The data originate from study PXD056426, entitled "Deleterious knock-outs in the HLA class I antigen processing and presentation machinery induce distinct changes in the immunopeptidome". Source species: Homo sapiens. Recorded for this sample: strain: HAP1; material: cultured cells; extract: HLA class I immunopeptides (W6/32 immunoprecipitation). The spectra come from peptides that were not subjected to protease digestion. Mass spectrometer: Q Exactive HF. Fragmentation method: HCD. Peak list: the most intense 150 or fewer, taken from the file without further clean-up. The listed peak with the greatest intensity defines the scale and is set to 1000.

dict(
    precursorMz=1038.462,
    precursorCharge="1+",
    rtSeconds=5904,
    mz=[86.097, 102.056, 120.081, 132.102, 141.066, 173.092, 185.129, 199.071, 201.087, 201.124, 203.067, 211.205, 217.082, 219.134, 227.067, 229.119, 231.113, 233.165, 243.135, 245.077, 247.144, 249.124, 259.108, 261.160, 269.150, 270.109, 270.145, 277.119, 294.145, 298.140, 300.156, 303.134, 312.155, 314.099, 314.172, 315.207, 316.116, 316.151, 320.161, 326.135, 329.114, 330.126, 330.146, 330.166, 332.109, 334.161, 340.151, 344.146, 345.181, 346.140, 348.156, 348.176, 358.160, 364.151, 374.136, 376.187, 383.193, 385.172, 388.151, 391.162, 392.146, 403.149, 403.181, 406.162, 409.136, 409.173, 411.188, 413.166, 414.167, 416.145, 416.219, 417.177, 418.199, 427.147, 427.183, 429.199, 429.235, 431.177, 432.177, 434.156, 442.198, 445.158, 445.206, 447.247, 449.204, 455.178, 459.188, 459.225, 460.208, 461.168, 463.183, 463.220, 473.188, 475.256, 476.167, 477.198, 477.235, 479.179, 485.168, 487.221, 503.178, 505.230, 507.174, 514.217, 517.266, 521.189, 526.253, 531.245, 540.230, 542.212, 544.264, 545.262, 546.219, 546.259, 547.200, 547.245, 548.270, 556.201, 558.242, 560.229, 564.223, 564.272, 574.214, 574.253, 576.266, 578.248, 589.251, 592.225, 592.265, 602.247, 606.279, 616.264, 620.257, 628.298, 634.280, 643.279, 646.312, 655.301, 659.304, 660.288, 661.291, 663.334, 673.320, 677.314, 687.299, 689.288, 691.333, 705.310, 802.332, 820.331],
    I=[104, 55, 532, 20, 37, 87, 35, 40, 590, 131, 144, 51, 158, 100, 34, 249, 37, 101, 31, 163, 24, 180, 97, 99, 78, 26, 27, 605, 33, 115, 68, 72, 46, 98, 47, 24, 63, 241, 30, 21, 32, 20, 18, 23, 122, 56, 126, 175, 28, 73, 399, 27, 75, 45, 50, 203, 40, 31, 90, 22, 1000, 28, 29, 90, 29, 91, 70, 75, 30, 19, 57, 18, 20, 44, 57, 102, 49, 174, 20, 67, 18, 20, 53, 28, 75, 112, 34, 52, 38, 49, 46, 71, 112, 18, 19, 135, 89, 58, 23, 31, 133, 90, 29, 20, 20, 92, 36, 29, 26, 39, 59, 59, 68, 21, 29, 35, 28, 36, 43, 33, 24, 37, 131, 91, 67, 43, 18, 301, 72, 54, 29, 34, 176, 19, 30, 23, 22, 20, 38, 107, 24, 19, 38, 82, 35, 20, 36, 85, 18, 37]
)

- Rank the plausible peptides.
  AEFEDLDSL (confidence 0.99)

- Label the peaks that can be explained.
  392.15 is internal-FED, 201.09 is b2, 120.08 is F immonium, 348.16 is b3, 592.23 is b5, 316.15 is y3-H2O, 344.15 is internal-DLD, 431.18 is internal-DLDS, 477.20 is b4, 201.12 is y2-H2O, 574.21 is b5-H2O, 340.15 is internal-EDL-H2O, 473.19 is internal-EDLD, 86.10 is L/I immonium, 219.13 is y2, 521.19 is internal-EFED, 505.23 is internal-FEDL, 406.16 is internal-EFE, 388.15 is internal-EFE-H2O, 173.09 is a2, 705.31 is b6, 677.31 is a6, 358.16 is internal-EDL, 449.20 is a4, 544.26 is y5-H2O, 334.16 is y3, 102.06 is E immonium, 374.14 is internal-FED-H2O, 429.24 is y4-H2O, 820.33 is b7, 687.30 is b6-H2O, 459.19 is b4-H2O, 320.16 is a3, 447.25 is y4, 432.18 is internal-DLDS 13C, 132.10 is y1, 802.33 is b7-H2O

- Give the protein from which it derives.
  Eukaryotic translation initiation factor 4B (EIF4B, P23588), residues 142 to 150.

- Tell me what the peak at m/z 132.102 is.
  At m/z 132.102 the ion is y1, which denotes the last residue (L), charge 1+.

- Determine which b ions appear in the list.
  b2, b3, b4, b5, b6 and b7.

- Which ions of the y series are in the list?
  y1, y2, y3 and y4.